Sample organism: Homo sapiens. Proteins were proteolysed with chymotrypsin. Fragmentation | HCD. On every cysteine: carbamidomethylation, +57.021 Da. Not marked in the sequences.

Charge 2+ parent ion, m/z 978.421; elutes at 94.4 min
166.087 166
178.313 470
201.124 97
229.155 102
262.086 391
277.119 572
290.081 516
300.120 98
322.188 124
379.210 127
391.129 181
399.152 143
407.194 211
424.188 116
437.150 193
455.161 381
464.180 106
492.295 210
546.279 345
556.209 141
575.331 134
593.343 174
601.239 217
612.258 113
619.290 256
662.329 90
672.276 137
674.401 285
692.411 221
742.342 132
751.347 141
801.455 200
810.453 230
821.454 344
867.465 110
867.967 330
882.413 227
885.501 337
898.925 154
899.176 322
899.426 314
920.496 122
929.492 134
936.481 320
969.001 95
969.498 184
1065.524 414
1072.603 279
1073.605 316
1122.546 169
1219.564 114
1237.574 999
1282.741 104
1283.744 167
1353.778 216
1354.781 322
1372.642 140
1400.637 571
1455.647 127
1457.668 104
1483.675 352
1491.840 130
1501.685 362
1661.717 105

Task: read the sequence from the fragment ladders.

The precursor at m/z 978.421 with charge 2+ has a neutral mass of 1954.827 Da.

y series, C-terminal residue first, counted from water plus a proton (19.018):
y1 166.087: +147.069 = F
y3 455.161: +289.074 = a gap that may be C(+57.02) + E (this step gives no order)
y4 556.209: +101.048 = T
Step from the last y ion to MH+: 1399.63 = a gap, not read here

Series: b; read from: N-terminus; start: a proton (1.007):
b(n) 322.188: +321.181 = a gap, not read here
b(n) 379.210: +57.022 = G
b(n) 492.295: +113.085 = L/I
b(n) 593.343: +101.048 = T
b(n) 692.411: +99.068 = V
b(n) 821.454: +129.043 = E
b(n) 936.481: +115.027 = D
b(n) 1065.524: +129.043 = E
b(n) 1122.546: +57.022 = G
b(n) 1237.574: +115.028 = a gap consistent with D
b(n) 1400.637: +163.063 = Y
b(n) 1501.685: +101.048 = T
b(n) 1661.717: +160.032 = C(+57.02)
From the last b ion up to MH+ less water: 276.11 = a gap that may be E + F (this step gives no order)

Between the cleavages of b 1661.717 and y 166.087, by the precursor mass: 129.04 = E

Together the steps give {321.181}GLTVEDEG{115.028}YTCEF, with each open stretch written as its mass. Mass does not tell L from I, so L stands for either.

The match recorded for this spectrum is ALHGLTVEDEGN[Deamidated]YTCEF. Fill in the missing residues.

321.181 = ALH (calculated 321.180)
115.028 = N[Deamidated] (calculated 115.027)
Its calculated mass is 1954.825 Da, and the precursor gives 1954.827.

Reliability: 0.99
Assigned peaks: b12 (1237.574); y2-18 (277.119); b13 (1400.637); int(CE) (290.081); b10 (1065.524); int(TC) (262.086); y3 (455.161); b14 (1501.685); b14-18 (1483.675); b8 (821.454); b9 (936.481); b7-18 (674.401); b12^2 (619.290); b7 (692.411); b5 (492.295); y3-18 (437.150); int(TCE) (391.129); b6 (593.343); b11 (1122.546); y1 (166.087); y4 (556.209); b14^2 (751.347); a13 (1372.642); b6-18 (575.331); b14-18^2 (742.342); b4 (379.210); b3 (322.188); b12-18 (1219.564); b15 (1661.717); int(TV) (201.124)